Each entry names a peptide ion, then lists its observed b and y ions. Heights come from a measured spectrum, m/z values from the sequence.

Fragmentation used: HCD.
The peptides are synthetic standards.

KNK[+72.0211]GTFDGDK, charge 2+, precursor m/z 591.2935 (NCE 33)
147.113 | 32 "y1";
262.140 | 5 "y2";
319.161 | 14 "y3";
434.188 | 17 "y4";
581.257 | 34 "y5";
682.304 | 100 "y6";
739.326 | 3 "y7"

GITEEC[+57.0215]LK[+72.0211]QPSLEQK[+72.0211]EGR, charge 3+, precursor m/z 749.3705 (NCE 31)
171.113 | 6 "b2";
175.119 | 18 "y1";
181.095 | 1 "y3^2";
232.140 | 6 "y2";
281.153 | 1 "y4^2";
345.182 | 2 "y5^2";
361.183 | 4 "y3";
401.203 | 2 "b4";
558.288 | 8 "y9^2";
561.299 | 4 "y4";
614.798 | 1 "b10^2";
689.358 | 7 "y5";
714.856 | 100 "b12^2";
722.376 | 1 "y11^2";
778.918 | 1 "y12^2";
779.377 | 1 "b13^2";
818.400 | 11 "y6";
843.406 | 1 "b14^2";
931.484 | 8 "y7";
987.975 | 1 "y15^2";
1007.986 | 2 "b16^2";
1018.516 | 3 "y8";
1095.041 | 1 "y17^2";
1115.569 | 15 "y9";
1243.628 | 3 "y10"

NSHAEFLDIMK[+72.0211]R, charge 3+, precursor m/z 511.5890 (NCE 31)
175.119 | 84 "y1";
253.641 | 11 "y3^2";
310.183 | 6 "y4^2";
339.141 | 14 "b3";
343.648 | 2 "b6^2";
375.235 | 22 "y2";
400.190 | 2 "b7^2";
410.178 | 18 "b4";
424.239 | 4 "y6^2";
506.276 | 100 "y3";
539.221 | 29 "b5";
562.294 | 3 "y8^2";
619.360 | 53 "y4";
686.289 | 38 "b6";
734.387 | 79 "y5";
799.373 | 12 "b7";
847.471 | 7 "y6";
914.400 | 31 "b8";
994.539 | 1 "y7";
1027.484 | 2 "b9"

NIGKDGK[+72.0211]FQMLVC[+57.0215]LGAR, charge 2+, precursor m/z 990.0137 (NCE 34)
175.119 | 100 "y1";
228.134 | 55 "b2";
285.156 | 26 "b3";
1194.612 | 61 "y10"

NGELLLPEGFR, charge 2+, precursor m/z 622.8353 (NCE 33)
172.072 | 100 "b2";
175.119 | 66 "y1";
322.187 | 6 "y2";
379.209 | 9 "y3";
537.303 | 30 "y9^2";
605.304 | 17 "y5";
831.472 | 57 "y7";
944.556 | 26 "y8";
1073.599 | 67 "y9"

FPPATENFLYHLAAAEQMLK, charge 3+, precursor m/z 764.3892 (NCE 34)
147.113 | 86 "y1";
245.128 | 71 "b2";
260.197 | 65 "y2";
391.237 | 28 "y3";
514.266 | 6 "b5";
519.296 | 31 "y4";
556.300 | 11 "y10^2";
648.339 | 16 "y5";
719.376 | 20 "y6";
757.352 | 22 "b7";
786.896 | 8 "b14^2";
790.413 | 37 "y7";
822.414 | 22 "b15^2";
824.929 | 10 "y14^2";
861.450 | 87 "y8";
939.975 | 17 "y16^2";
974.534 | 68 "y9";
1016.485 | 30 "b18^2";
1017.504 | 16 "b9";
1024.020 | 100 "y18^2";
1111.593 | 58 "y10";
1274.656 | 46 "y11";
1387.740 | 23 "y12";
1534.809 | 8 "y13";
1648.852 | 12 "y14"

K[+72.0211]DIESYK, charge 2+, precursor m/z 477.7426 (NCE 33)
147.113 | 51 "y1";
310.176 | 34 "y2";
316.150 | 60 "b2";
397.208 | 59 "y3";
429.234 | 27 "b3";
526.251 | 33 "y4";
558.277 | 4 "b4";
639.335 | 59 "y5";
645.309 | 3 "b5";
754.362 | 100 "y6"

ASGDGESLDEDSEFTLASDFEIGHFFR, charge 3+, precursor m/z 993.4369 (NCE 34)
159.076 | 20 "b2";
175.119 | 24 "y1";
216.098 | 3 "b3";
303.661 | 2 "y4^2";
322.187 | 15 "y2";
331.125 | 15 "b4";
332.172 | 5 "y5^2";
388.146 | 4 "b5";
388.714 | 4 "y6^2";
453.235 | 2 "y7^2";
469.256 | 28 "y3";
517.189 | 8 "b6";
526.769 | 4 "y8^2";
584.283 | 5 "y9^2";
604.221 | 5 "b7";
606.315 | 21 "y4";
627.799 | 2 "y10^2";
663.336 | 65 "y5";
717.305 | 4 "b8";
719.859 | 2 "y12^2";
776.420 | 43 "y6";
832.332 | 4 "b9";
905.463 | 28 "y7";
961.375 | 2 "b10";
1052.531 | 58 "y8";
1076.401 | 4 "b11";
1131.503 | 4 "y19^2";
1163.433 | 3 "b12";
1167.558 | 34 "y9";
1254.590 | 98 "y10";
1292.476 | 7 "b13";
1325.627 | 100 "y11";
1438.711 | 38 "y12";
1539.759 | 32 "y13";
1686.828 | 17 "y14";
1815.870 | 3 "y15";
1902.902 | 3 "y16"

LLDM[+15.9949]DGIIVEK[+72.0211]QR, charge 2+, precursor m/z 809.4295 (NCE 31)
175.119 | 93 "y1";
227.175 | 16 "b2";
303.178 | 13 "y2";
342.202 | 23 "b3";
489.238 | 6 "b4";
503.294 | 27 "y3";
565.314 | 1 "y9^2";
604.265 | 10 "b5";
632.336 | 47 "y4";
638.832 | 3 "y10^2";
661.286 | 21 "b6";
731.405 | 75 "y5";
774.370 | 7 "b7";
844.489 | 100 "y6";
887.454 | 2 "b8";
957.573 | 16 "y7";
1014.594 | 36 "y8";
1115.565 | 3 "b10";
1129.621 | 29 "y9";
1276.657 | 2 "y10";
1391.683 | 14 "y11"

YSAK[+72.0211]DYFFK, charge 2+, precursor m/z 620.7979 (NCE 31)
147.113 | 71 "y1";
251.103 | 53 "b2";
294.181 | 72 "y2";
319.145 | 3 "b5^2";
322.140 | 3 "b3";
360.174 | 4 "y5^2";
441.250 | 58 "y3";
460.232 | 17 "y6^2";
474.211 | 13 "b7^2";
495.750 | 27 "y7^2";
522.256 | 19 "b4";
539.266 | 6 "y8^2";
604.313 | 55 "y4";
637.283 | 17 "b5";
719.340 | 66 "y5";
919.456 | 58 "y6";
947.415 | 3 "b7";
990.493 | 100 "y7";
1077.525 | 98 "y8"

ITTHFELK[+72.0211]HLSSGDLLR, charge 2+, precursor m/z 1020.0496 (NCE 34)
175.119 | 38 "y1";
215.139 | 5 "b2";
288.203 | 6 "y2";
401.287 | 52 "y3";
453.246 | 21 "b4";
516.314 | 4 "y4";
573.336 | 10 "y5";
600.314 | 22 "b5";
660.367 | 10 "y6";
729.357 | 36 "b6";
747.400 | 49 "y7";
793.930 | 13 "y13^2";
819.910 | 6 "b14^2";
842.441 | 23 "b7";
860.484 | 44 "y8";
862.460 | 34 "y14^2";
912.984 | 27 "y15^2";
963.508 | 9 "y16^2";
997.543 | 100 "y9";
1042.557 | 25 "b8";
1179.616 | 18 "b9";
1197.659 | 61 "y10";
1292.700 | 9 "b10";
1310.743 | 43 "y11";
1439.785 | 57 "y12";
1586.854 | 45 "y13";
1723.913 | 8 "y14"

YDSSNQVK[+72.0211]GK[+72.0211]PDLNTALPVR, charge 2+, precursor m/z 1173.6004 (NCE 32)
175.119 | 17 "y1";
371.240 | 61 "y3";
484.324 | 11 "y4";
555.361 | 8 "y5";
567.205 | 2 "b5";
656.409 | 5 "y6";
695.263 | 24 "b6";
770.452 | 10 "y7";
794.332 | 10 "b7";
883.536 | 11 "y8";
991.039 | 2 "y17^2";
994.448 | 9 "b8";
998.563 | 4 "y9";
1037.010 | 3 "b18^2";
1086.545 | 1 "b19^2";
1095.616 | 100 "y10";
1251.585 | 11 "b10";
1295.732 | 9 "y11";
1352.753 | 42 "y12";
1552.869 | 24 "y13";
1651.938 | 8 "y14";
1779.996 | 2 "y15"